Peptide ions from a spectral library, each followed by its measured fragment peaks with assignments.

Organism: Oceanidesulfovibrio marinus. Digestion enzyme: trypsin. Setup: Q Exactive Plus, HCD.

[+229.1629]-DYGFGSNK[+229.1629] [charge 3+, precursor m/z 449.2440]
110.072 5
117.066 5 = int GS-28
120.081 100 = immonium F
136.076 4 = immonium Y
145.061 5 = int GS
157.126 4
166.086 3
169.052 3
175.119 10
182.092 3
183.149 6
193.142 3
211.144 3
216.145 5
220.383 5
230.170 37 = whole tag
242.077 5
245.663 3 = y2^2
248.180 5
271.660 23
280.665 4 = y3-17^2
285.658 5
288.203 5
300.170 4
301.206 3
302.210 4
307.187 9
308.684 10 = y4-18^2
313.243 5
330.270 5
334.698 4
345.197 10 = b1
350.686 7
361.025 16
363.023 20
376.275 36 = y1
378.241 3
386.260 3
388.239 3
403.230 5
421.283 4
459.275 3
473.291 10 = y2-17
487.306 3
490.318 29 = y2
505.317 6
508.260 11 = b2
516.314 4
519.279 3
537.286 4 = a3
542.313 6
564.278 3
565.282 74 = b3
570.308 17
573.318 3
577.350 10 = y3
613.367 18
616.361 7 = y4-18
634.371 11 = y4
669.379 3
684.355 12 = a4
712.350 15 = b4
728.361 3
769.372 14 = b5
Estimated confidence: near certain

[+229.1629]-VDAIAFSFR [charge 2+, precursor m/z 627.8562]
110.071 20
112.087 4 = immonium R-17
120.081 24 = immonium F
157.095 6
157.103 4
158.092 15 = y1-17
159.091 4
175.119 61 = y1
176.159 6
198.076 6
213.087 7
220.136 15
220.235 4
229.167 5
230.170 74 = whole tag
248.180 25
271.176 8
301.243 32 = a1
301.668 4
305.161 9 = y2-17
329.238 52 = b1
376.275 15
385.217 5
387.221 14
392.192 6 = y3-17
442.322 25
444.265 17 = b2
468.369 10
473.282 100
512.360 9
515.300 7 = b3
555.406 29
561.355 14
588.309 8
611.359 6
618.850 7 = precursor-18^2
619.398 7
668.489 17
676.381 10
699.423 14 = b5
701.392 11
707.373 5
773.435 6
782.512 4
783.517 55
796.470 6
811.444 16 = y7
814.477 16
846.490 6 = b6
854.554 10
915.510 4 = b7-18
926.475 10 = y8
927.562 41
933.522 5 = b7
968.597 17
1026.632 9
1081.670 4
1096.579 5
1097.562 6
1097.682 24
1098.679 26
1099.567 10
1100.577 11
1101.672 4
Estimated confidence: near certain

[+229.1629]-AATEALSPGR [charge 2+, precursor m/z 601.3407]
112.087 11 = immonium R-17
115.087 6
150.331 11
150.338 8
150.456 6
155.081 8
157.097 5
157.108 8 = y1-18
158.092 12 = y1-17
172.108 11
173.150 5
175.119 69 = y1
176.160 4
188.159 6
199.180 6
215.114 5 = y2-17
220.315 31
227.175 5
230.170 82 = whole tag
269.160 9
273.212 19 = a1
301.207 42 = b1
301.666 7
312.166 64 = y3-17
329.193 20 = y3
331.217 8
337.188 5
343.208 52
360.245 5
372.244 14 = b2
376.275 6
399.198 11 = y4-17
416.224 12 = y4
443.235 7
458.236 8
473.292 11 = b3
502.318 10
516.785 51
546.306 8
567.808 11
568.810 50
569.825 70
577.315 8
577.815 100
586.335 16
592.335 27 = precursor-18^2
636.309 16
658.410 5
659.412 6
673.370 36 = b5
693.386 5
729.388 6 = y7
786.454 32 = b6
796.440 20
830.436 16 = y8
855.479 7 = b7-18
860.443 7
873.487 40 = b7
901.475 24 = y9
972.491 15
1027.562 6 = b9
1043.548 33
1044.549 66
1047.559 23
Estimated confidence: near certain

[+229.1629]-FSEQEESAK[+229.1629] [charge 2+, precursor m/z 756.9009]
173.149 7
175.119 6
175.156 4
176.159 10
189.219 13
189.230 12
189.345 9
189.355 8
220.843 6
220.855 6
229.167 4
230.113 8
230.170 100 = whole tag
248.180 4
329.238 10
343.172 4
349.242 15 = a1
376.275 54 = y1
377.238 40 = b1
400.750 8
447.312 14 = y2
458.271 7
464.270 17 = b2
534.344 28 = y3
565.317 6 = a3
593.312 24 = b3
644.324 4
645.376 47 = y4-18
663.387 24 = y4
663.840 6
692.370 7
693.402 26
721.370 17 = b4
725.400 30
725.875 11
734.900 4
735.060 14
735.394 10
735.726 4
741.894 5
747.398 4
747.896 41 = precursor-18^2
748.394 42 = precursor-18^2 13C
792.429 15 = y5
822.413 4 = a5
850.413 17 = b5
868.452 40
920.487 13 = y6
951.459 4 = a6
979.457 15 = b6
1049.530 8 = y7
1066.491 7 = b7
1119.518 4 = b8-18
1136.563 29 = y8
1137.552 22
1138.540 5
1155.539 7
1283.631 14
1337.645 5
1338.647 6
1339.669 4
1354.670 35
1355.670 49
1358.677 34
Estimated confidence: near certain